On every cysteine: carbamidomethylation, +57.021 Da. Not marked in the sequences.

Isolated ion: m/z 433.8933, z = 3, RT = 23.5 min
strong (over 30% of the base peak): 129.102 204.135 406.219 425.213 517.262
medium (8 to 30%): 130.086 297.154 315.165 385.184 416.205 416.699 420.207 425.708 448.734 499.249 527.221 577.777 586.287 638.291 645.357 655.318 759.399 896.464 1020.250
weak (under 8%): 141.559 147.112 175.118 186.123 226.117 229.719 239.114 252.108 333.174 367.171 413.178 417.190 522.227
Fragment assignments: y1 +K 147.11, y2 +G 204.14, y3 +E 333.17, y4 +S 420.21, y5 +P 517.26, y6 +K 645.36, y7 +N 759.40, y8 +H 896.46, y8++ 448.73, y9++ +T 499.25, y11++ +SS 586.29, b6 655.32, y1-H2O 129.10, y1-NH3 130.09, y2-H2O 186.12, y3-H2O 315.17, y11-NH3++ 577.78, b6-NH3 638.29, internal-TH 239.11, internal-HN 252.11, internal-SSTH 413.18
Rank 1: KSSTHNKPSEGK
How sure: 99%
Also possible: n/a
Mods: none; Molecular formula: C53H90N18O20; Calculated monoisotopic mass: 1298.6579 Da; Precursor mass error: +0.1 ppm; Intensity explained: 67%; Backbone bonds with an ion: 10 of 11; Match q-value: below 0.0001; Taxon: Homo sapiens; Neutral mass: 1298.658 Da

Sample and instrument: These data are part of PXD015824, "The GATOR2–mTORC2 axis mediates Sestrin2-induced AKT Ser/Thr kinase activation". Species: Homo sapiens. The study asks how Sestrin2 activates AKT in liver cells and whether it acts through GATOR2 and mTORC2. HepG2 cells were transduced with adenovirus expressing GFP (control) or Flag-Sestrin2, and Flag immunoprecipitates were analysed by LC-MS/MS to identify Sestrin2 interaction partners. Experimental condition: strain: HepG2; material: cell lysate; extract: anti-Flag pull-down; time: 24 h after adenovirus. Protease for the digest: trypsin. The mass spectrometer used was Orbitrap Fusion, with HCD as the fragmentation method.